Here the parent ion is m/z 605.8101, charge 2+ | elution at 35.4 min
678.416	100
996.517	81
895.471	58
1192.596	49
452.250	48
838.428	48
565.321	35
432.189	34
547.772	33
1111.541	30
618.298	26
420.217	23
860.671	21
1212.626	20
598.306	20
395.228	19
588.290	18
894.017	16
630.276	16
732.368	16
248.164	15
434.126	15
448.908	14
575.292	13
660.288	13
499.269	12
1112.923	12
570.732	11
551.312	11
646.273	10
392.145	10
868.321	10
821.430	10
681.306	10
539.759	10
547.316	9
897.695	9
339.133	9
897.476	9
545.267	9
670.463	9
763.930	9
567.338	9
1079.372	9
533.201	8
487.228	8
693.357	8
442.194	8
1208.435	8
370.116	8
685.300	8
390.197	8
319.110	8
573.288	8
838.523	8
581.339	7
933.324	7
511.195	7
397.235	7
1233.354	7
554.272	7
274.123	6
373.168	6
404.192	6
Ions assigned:
- y3+ +FTK, 395.23
- y4+ +G, 452.25
- y6+ +II, 678.42
- y8+ +GC(cam), 895.47
- y9+ +T, 996.52
- y10+ +D, 1111.54
- b4+, 373.17
- b5+ +C(cam), 533.20
- internal TGC(cam)I, 432.19
Candidate peptides:
* VDTGC(cam)IIGFTK	99%
Molecular formula: C53H87N13O17S | Theoretical neutral mass: 1209.6064 Da | Protein match: TIGR00266 family protein (SAMN05444388_109124, A0A1M5S5J6) | Measured neutral mass: 1209.606 Da

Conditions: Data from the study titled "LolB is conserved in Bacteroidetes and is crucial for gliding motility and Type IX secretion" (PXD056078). The material is from Flavobacterium johnsoniae. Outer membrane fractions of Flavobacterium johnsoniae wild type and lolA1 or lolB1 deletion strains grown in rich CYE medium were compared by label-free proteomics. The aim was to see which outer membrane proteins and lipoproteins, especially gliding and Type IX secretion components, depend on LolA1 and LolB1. Proteolysis: trypsin. Acquired on timsTOF Pro.